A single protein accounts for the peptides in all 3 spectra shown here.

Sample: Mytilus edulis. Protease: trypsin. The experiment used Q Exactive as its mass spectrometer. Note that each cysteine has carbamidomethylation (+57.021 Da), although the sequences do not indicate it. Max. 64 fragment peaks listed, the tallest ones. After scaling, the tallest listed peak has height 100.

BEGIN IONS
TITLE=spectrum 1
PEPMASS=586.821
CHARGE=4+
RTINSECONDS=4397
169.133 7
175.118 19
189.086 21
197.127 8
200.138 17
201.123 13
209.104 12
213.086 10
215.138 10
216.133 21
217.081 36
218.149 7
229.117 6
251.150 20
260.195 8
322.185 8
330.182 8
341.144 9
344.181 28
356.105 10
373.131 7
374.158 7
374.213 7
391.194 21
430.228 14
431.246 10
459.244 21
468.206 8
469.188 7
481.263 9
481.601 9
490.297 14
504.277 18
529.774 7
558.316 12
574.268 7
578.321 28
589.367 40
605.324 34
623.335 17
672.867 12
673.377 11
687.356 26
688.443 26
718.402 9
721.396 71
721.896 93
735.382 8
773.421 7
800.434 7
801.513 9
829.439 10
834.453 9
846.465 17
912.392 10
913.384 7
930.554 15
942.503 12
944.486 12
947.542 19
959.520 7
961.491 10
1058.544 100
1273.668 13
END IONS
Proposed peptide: LHAHVELTGISKPDQLTISER - secure, 99%
Fragment ions: 175.118 y1 | 251.150 b2 | 322.185 b3 | 341.144 PDQ internal | 344.181 b6^2 | 391.194 y3 | 459.244 b4 | 504.277 y4 | 529.774 y9^2 | 558.316 b5 | 605.324 y5 | 687.356 b6 | 718.402 y6 | 800.434 b7 | 829.439 y7-NH3 | 846.465 y7 | 961.491 y8 | 1058.544 y9 | 1273.668 y11

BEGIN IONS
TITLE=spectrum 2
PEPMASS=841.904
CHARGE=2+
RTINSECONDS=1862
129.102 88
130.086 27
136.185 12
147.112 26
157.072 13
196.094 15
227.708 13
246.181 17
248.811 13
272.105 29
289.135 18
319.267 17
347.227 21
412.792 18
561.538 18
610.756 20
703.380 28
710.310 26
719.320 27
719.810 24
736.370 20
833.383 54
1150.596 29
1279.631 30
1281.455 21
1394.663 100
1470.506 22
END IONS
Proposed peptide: CKDEQYRPCVTVK - secure, 99%
Fragment ions: 129.102 y1-H2O | 130.086 y1-NH3 | 147.112 y1 | 246.181 y2 | 272.105 b2-NH3 | 289.135 b2 | 347.227 y3 | 703.380 y6 | 710.310 b11-H2O^2 | 719.320 b11^2 | 833.383 parent-NH3^2 | 1150.596 y9 | 1279.631 y10 | 1394.663 y11

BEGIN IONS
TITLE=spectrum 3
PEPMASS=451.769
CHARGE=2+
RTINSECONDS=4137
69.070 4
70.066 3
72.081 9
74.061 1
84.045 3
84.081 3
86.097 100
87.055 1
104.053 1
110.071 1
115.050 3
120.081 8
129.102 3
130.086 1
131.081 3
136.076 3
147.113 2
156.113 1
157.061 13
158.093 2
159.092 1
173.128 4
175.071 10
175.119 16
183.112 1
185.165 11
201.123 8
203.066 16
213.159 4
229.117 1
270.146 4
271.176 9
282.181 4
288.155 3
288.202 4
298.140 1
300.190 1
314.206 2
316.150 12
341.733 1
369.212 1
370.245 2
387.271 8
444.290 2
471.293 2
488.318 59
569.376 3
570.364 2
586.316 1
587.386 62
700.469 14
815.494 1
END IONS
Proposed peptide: SDIVTVLR - secure, 99%
Fragment ions: 72.081 imm(V) | 74.061 imm(T) | 86.097 imm(L/I) | 158.093 y1-NH3 | 173.128 VT-CO internal | 175.071 a2 | 175.119 y1 | 183.112 VT-H2O internal | 185.165 IV-CO internal | 201.123 VT internal | 203.066 b2 | 213.159 IV internal | 229.117 DI internal | 271.176 y2-NH3 | 282.181 VTV-H2O internal | 288.155 a3 | 288.202 y2 | 298.140 b3-H2O | 300.190 VTV internal | 314.206 IVT internal | 316.150 b3 | 341.733 y6-H2O^2 | 370.245 y3-NH3 | 387.271 y3 | 471.293 y4-NH3 | 488.318 y4 | 569.376 y5-H2O | 570.364 y5-NH3 | 587.386 y5 | 700.469 y6 | 815.494 y7

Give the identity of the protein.
Integrin alpha second immunoglobulin-like domain-containing protein (MEDL_62711, A0A8S3UYC4).